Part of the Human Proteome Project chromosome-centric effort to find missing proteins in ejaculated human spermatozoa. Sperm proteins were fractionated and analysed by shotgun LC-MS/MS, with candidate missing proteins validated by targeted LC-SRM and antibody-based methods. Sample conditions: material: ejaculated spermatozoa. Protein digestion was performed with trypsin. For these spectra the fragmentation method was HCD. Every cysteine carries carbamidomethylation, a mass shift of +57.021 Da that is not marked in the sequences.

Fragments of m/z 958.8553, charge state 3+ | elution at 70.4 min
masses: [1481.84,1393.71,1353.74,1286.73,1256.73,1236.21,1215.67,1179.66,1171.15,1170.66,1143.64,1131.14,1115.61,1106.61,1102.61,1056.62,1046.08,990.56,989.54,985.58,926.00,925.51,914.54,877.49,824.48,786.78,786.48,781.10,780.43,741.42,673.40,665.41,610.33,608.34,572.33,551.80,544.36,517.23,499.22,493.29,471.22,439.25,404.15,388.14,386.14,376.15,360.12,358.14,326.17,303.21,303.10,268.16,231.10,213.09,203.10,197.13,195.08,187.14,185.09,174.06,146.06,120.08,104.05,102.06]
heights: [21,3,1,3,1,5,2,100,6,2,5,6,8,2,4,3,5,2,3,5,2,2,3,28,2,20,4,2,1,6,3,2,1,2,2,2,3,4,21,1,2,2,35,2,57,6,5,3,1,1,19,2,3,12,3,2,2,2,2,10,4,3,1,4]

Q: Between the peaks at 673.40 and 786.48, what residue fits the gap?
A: Between the peaks lies a gap of 113.08, matching leucine or isoleucine (L/I), for which the residue mass is 113.08.

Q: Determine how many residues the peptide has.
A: Its length is 26 residues.

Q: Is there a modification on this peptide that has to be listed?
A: Yep: acetylation on the N-terminus.

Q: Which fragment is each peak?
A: 1179.66: y22(2+), 386.14: b3-18, 404.15: b3, 1481.84: y14, 499.22: b4-18, 303.10: b2, 213.09: internal PD, 174.06: b1, 741.42: y14(2+), 1171.15: y22-17(2+), 376.15: a3, 1131.14: y21(2+), 1046.08: y19(2+), 985.58: y8, 1143.64: y10, 1236.21: y23(2+), 146.06: a1, 517.23: b4, 786.48: y6, 102.06: imm(E), 914.54: y7, 203.10: internal ET-28, 673.40: y5, 1286.73: y24(2+), 1056.62: y9, 231.10: internal ET, 544.36: y4, 989.54: y18(2+), 1393.71: b12, 925.51: y17(2+), 185.09: internal PD-28, 824.48: y23(3+), 1170.66: y22-18(2+), 665.41: internal PGLLQR, 572.33: y10(2+), 268.16: internal LPG, 104.05: imm(M), 493.29: y8(2+), 303.21: y2, 1256.73: y11

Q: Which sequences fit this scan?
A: (+42.01)-METLPGLLQRPDPGALSAAQLEQLRK
Match confidence: confident